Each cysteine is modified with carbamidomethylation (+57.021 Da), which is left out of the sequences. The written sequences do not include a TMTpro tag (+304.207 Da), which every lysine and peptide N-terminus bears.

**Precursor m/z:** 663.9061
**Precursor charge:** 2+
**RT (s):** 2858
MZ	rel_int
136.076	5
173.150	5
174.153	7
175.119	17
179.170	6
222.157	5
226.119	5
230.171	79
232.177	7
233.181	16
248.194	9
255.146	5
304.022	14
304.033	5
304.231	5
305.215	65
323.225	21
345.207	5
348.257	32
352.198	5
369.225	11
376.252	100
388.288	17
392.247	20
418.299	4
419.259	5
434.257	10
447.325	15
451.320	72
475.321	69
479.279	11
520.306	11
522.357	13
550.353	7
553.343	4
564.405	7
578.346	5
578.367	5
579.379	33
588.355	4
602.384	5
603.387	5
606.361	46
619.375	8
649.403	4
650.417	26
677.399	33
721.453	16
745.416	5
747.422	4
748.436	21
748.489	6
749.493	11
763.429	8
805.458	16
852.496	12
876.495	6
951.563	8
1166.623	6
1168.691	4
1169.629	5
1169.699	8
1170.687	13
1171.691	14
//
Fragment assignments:
intact tag 305.215
a1 348.257
b1 376.252
a2 447.325
y1 451.320
b2 475.321
y2 522.357
a3 578.367
y3 579.379
b3-H2O 588.355
b3 606.361
a4 649.403
y4 650.417
b4 677.399
y5 721.453
b5 748.436
b6 805.458
y6 852.496
b7 876.495
y7 951.563
Candidate: AVMAAGAK
Match confidence: 0.99
Could also be: none in contention
Modifications: only the fixed ones; Molecular formula: C46[13C]14H105N11[15N]4O15S; Theoretical neutral mass: 1325.7986 Da; Precursor error: -0.7 ppm; Bond coverage: 7 of 7; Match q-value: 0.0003; Residues whose order the peaks leave open: none

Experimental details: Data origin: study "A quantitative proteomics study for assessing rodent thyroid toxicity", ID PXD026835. The sample is from Rattus norvegicus. Sample details: strain: Wistar (RjHan:WI), male; material: liver; fraction: 1. The protein sample was treated with trypsin for digestion. The mass spectrometer used was Q Exactive HF, with HCD as the fragmentation method.